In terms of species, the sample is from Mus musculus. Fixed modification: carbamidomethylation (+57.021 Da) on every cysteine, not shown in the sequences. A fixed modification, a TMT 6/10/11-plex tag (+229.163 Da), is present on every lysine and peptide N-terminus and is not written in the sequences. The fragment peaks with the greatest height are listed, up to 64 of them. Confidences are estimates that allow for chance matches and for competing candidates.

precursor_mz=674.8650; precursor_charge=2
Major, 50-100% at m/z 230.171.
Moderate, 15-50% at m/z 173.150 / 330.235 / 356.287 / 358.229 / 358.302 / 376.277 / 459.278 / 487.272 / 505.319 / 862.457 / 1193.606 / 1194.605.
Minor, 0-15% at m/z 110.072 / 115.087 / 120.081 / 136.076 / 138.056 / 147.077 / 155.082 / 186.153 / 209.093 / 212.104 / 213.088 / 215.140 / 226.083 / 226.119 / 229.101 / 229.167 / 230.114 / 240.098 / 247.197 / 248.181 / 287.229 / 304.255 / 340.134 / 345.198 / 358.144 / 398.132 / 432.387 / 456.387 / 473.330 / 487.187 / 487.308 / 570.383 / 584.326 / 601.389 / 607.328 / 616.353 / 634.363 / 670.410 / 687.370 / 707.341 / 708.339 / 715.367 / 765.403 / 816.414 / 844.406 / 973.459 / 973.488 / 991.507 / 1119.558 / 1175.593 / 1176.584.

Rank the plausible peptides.
1) QQ(deam)PMQ(deam)Q(deam)K - 99%

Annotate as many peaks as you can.
376.277 = y1; 505.319 = y2; 634.363 = y3; 765.403 = y4; 862.457 = y5; 991.507 = y6; 358.229 = b1; 487.272 = b2; 584.326 = b3; 715.367 = b4; 844.406 = b5; 973.459 = b6; 487.308 = y2-18; 616.353 = y3-18; 330.235 = a1; 459.278 = a2; 687.370 = a4; 816.414 = a5; 229.101 = int(PM); 358.144 = int(Q(deam)PM); 487.187 = int(Q(deam)PMQ(deam)); 230.171 = whole tag

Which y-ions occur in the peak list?
y1, y2, y3, y4, y5 and y6.

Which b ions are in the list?
b1, b2, b3, b4, b5 and b6.

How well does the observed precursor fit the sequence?
The deviation from the calculated m/z of 674.8628 is +3.3 ppm.